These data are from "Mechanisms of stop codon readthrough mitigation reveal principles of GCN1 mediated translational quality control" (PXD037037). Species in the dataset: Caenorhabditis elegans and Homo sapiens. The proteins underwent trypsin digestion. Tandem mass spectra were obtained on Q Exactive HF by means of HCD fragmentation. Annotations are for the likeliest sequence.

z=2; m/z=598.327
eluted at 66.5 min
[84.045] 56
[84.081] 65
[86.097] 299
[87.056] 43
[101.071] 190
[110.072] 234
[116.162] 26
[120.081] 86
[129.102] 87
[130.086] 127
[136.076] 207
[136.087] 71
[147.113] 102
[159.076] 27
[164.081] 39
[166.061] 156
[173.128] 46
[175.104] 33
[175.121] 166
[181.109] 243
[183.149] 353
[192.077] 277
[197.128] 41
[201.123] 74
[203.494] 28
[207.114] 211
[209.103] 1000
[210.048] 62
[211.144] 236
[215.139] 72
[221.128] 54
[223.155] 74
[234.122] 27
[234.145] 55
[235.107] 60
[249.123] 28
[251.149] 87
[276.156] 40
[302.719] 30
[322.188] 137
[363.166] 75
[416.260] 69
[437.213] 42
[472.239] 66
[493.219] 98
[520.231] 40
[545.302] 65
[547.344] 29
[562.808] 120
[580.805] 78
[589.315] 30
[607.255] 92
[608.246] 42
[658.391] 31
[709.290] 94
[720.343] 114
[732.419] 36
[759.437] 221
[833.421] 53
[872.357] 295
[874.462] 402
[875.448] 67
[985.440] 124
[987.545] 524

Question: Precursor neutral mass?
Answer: First m/z − 1.00728, then × 2: 1194.639 Da.

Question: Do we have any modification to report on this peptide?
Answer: Negative.

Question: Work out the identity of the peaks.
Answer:
175.121: y1
416.260: y3
545.302: y4
658.391: y5
759.437: y6
874.462: y7
987.545: y8
562.808: y9++
209.103: b2
322.188: b3
437.213: b4
181.109: a2
589.315: precursor-H2O++
197.128: int(TI-H2O)
215.139: int(TI)
223.155: int(HL-CO)
251.149: int(HL)
472.239: int(TIEQ)
84.045: immonium E-H2O
86.097: immonium L/I
101.071: immonium Q
110.072: immonium H

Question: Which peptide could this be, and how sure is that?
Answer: AHLDTIEQLR
P(correct): 99%
Apparently also in the isolation window: AYQILSDEEK [z=2] - y1 147.113, b2 235.107, y2 276.156, b3 363.166, y5 607.255, y6 720.343, y7 833.421